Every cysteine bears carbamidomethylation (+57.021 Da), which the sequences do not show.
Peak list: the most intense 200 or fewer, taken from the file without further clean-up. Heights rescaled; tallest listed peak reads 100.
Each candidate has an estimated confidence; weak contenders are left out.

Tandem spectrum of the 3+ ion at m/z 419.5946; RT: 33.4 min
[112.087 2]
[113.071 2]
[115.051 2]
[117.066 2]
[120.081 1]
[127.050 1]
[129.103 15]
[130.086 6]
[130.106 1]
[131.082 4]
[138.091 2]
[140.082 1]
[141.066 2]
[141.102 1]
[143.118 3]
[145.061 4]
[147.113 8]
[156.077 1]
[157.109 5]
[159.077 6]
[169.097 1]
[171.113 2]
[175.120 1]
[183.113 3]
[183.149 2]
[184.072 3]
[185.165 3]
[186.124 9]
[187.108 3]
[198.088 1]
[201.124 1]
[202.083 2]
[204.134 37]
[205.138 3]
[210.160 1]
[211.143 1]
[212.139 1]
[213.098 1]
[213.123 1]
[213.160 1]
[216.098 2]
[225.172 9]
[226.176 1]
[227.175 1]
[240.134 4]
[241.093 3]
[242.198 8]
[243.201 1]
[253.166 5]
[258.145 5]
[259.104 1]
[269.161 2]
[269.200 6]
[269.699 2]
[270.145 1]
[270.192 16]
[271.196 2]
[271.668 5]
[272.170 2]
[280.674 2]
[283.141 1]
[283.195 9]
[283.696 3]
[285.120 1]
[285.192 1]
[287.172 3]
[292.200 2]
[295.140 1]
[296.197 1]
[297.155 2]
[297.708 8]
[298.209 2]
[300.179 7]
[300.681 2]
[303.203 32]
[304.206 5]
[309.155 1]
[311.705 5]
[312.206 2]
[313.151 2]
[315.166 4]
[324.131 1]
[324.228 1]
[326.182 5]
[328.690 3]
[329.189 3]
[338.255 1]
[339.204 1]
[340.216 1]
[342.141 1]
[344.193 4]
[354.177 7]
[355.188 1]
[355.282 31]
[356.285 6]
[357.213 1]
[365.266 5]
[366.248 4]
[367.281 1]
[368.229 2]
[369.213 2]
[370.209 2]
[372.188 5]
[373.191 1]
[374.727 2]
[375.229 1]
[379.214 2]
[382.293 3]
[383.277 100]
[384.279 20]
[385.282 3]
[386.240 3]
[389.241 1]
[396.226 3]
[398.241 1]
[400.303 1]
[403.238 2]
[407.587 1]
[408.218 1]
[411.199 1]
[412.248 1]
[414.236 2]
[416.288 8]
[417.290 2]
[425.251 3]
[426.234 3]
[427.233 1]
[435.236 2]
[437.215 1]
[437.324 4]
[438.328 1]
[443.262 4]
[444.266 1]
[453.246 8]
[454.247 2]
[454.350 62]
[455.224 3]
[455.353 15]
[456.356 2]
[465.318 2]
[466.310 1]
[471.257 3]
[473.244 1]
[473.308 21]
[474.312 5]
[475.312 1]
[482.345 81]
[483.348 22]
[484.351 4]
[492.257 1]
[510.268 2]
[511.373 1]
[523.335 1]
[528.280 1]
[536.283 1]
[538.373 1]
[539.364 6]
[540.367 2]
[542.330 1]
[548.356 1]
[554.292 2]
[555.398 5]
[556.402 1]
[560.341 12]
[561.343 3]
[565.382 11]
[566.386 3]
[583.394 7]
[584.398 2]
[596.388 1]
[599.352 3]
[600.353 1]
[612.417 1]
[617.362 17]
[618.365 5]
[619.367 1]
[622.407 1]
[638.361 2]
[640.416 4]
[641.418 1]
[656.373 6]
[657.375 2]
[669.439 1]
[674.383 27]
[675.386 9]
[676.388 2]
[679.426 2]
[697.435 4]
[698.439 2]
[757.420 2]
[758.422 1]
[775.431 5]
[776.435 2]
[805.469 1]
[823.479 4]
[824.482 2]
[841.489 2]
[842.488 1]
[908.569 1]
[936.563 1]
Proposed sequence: RILVTGGSGLVGK
Probability correct: 0.99
Mods: none; Calculated mass: 1255.7612 Da; Explained intensity: 81%; Taxon: Homo sapiens; Order not shown by the fragments: R1-I2
Peaks accounted for: imm(R-NH3) 112.087; int GG 115.051; int GS-CO 117.066; int GS-H2O 127.050; y1-H2O 129.103; y1-NH3 130.086; y1-H2O isotope 130.106; int TG-CO 131.082; int TG-H2O 141.066; int GL-CO 143.118; int GS 145.061; y1 147.113; int TG 159.077; int GL 171.113; int VT-H2O 183.113; int GGS-H2O 184.072; int LV-CO 185.165; y2-H2O 186.124; y2-NH3 187.108; int TGG-H2O 198.088; int VT 201.124; int GGS 202.083; y2 204.134; y2 isotope 205.138; int LV 213.160; int TGG 216.098; int IL 227.175; int VTG-H2O 240.134; a2 242.198; a2 isotope 243.201; b2-NH3 253.166; int VTG 258.145; int GGSG 259.104; b2 270.192; b2 isotope 271.196; y6-H2O²⁺ 271.668; y6-H2O²⁺ isotope 272.170; y6²⁺ 280.674; b5-H2O²⁺ 283.195; b5-H2O²⁺ isotope 283.696; y3-H2O 285.192; b5²⁺ 292.200; y7-H2O²⁺ 300.179; y7-H2O²⁺ isotope 300.681; y3 303.203; y3 isotope 304.206; b6-H2O²⁺ 311.705; b6-H2O²⁺ isotope 312.206; int VTGG 315.166; y8-H2O²⁺ 328.690; y8-H2O²⁺ isotope 329.189; b7-H2O²⁺ 340.216; a3 355.282; a3 isotope 356.285; int SGLV 357.213; b3-H2O 365.266; b3-NH3 366.248; y9-H2O²⁺ 379.214; b3 383.277; b3 isotope 384.279; b3 2nd isotope 385.282; y4 416.288; y4 isotope 417.290; a4 454.350; a4 isotope 455.353; a4 2nd isotope 456.356; b4-NH3 465.318; y5 473.308; y5 isotope 474.312; y5 2nd isotope 475.312; b4 482.345; b4 isotope 483.348; b4 2nd isotope 484.351; y6-H2O 542.330; a5 555.398; a5 isotope 556.402; y6 560.341; y6 isotope 561.343; b5-H2O 565.382; b5-H2O isotope 566.386; b5 583.394; b5 isotope 584.398; y7-H2O 599.352; y7-H2O isotope 600.353; a6 612.417; y7 617.362; y7 isotope 618.365; y7 2nd isotope 619.367; b6-H2O 622.407; b6 640.416; b6 isotope 641.418; y8-H2O 656.373; y8-H2O isotope 657.375; a7 669.439; y8 674.383; y8 isotope 675.386; y8 2nd isotope 676.388; b7-H2O 679.426; b7 697.435; b7 isotope 698.439; y9-H2O 757.420; y9-H2O isotope 758.422; y9 775.431; y9 isotope 776.435; b9-H2O 823.479; b9-H2O isotope 824.482; b9 841.489; b9 isotope 842.488; b10-H2O 936.563

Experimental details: Taxonomy: Homo sapiens. Fragmentation was carried out by HCD.